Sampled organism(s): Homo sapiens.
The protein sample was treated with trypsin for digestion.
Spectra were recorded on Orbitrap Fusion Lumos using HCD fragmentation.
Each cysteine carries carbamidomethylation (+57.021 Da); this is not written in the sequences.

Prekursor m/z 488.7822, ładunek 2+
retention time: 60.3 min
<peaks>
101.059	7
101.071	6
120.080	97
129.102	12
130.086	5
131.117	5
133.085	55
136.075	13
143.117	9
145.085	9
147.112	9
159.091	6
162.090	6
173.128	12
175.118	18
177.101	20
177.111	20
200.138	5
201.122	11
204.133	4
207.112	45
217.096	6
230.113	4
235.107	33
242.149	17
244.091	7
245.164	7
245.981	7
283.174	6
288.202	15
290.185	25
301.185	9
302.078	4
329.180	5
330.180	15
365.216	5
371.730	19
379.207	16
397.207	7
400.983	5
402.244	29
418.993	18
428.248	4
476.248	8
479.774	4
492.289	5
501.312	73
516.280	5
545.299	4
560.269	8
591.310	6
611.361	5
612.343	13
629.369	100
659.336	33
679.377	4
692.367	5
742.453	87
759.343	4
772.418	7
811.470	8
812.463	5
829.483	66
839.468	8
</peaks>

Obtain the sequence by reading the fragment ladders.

From precursor m/z 488.7822 and charge 2+, the neutral mass comes to 975.550 Da.

y-ion ladder, read starting at the C-terminus, from H2O plus a proton (19.018):
y1 175.118: +156.100 = R
y2 288.202: +113.084 = L/I
y3 402.244: +114.042 = N
y4 501.312: +99.068 = V
y5 629.369: +128.057 = Q
y6 742.453: +113.084 = L/I
y7 829.483: +87.030 = S
From the last y ion to the whole peptide (MH+): 147.07 = F

From the N-terminus, the b series, with one proton (1.007) as its origin:
b2 235.107: +234.100 = a mass that would fit A + Y, or F + S, or H + P
b4 476.248: +241.141 = a mass that would fit L/I + Q

The peptide comes out as FSLQVNIR, calculated mass 975.550 Da. The steps do not tell L from I, so the letters chosen there are not shown by the ladders.

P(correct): 0.99
Peak identities:
101.07 → immonium Q
120.08 → immonium F
173.13 → internal SL-CO
175.12 → y1
201.12 → internal SL
207.11 → a2
217.10 → b2-H2O
235.11 → b2
242.15 → internal LQ
288.20 → y2
329.18 → internal SLQ
330.18 → b3-H2O
371.73 → y6++
402.24 → y3
428.25 → internal SLQV
476.25 → b4
479.77 → p-H2O++
501.31 → y4
612.34 → y5-NH3
629.37 → y5
742.45 → y6
811.47 → y7-H2O
812.46 → y7-NH3
829.48 → y7